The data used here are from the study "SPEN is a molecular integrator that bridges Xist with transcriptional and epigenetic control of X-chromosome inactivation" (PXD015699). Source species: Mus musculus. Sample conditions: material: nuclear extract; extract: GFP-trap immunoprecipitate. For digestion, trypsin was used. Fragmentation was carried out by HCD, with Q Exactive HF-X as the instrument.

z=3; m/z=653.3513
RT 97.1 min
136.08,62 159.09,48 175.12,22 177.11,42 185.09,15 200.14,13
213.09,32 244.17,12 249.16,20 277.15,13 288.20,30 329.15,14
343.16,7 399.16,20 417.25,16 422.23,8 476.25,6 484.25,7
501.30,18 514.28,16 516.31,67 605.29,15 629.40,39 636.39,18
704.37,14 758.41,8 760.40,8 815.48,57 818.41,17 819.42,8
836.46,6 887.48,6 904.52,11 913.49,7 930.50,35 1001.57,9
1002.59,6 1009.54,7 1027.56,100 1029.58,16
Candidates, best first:
1. YLAQEVNIPDWIVELR (prob. 99%)
Modified residues: none
Molecular formula: C91H140N22O26
Monoisotopic mass: 1957.0309 Da
Explained intensity: 78%
Backbone bonds with an ion: 13 of 15
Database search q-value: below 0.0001
From protein: Ribosomal biogenesis protein LAS1L (Las1l, A2BE28)
Position in protein: 125-140
Organism: Mus musculus
Neutral mass: 1957.032 Da
Residues the ladder does not order: Y1-L2, A3-Q4
Marked peaks: y1 = 175.12, y2 = 288.20, y3 = 417.25, y4 = 516.31, y5 = 629.40, y6 = 815.48, y7 = 930.50, y8 = 1027.56, y8(2+) = 514.28, b2 = 277.15, b4 = 476.25, b5 = 605.29, b6 = 704.37, b7 = 818.41, y8-H2O = 1009.54, b8-H2O = 913.49, a2 = 249.16, internal-PD-CO = 185.09, internal-PD = 213.09, internal-AQE = 329.15, internal-EVN = 343.16, internal-PDW = 399.16, Imm-Y = 136.08, Imm-W = 159.09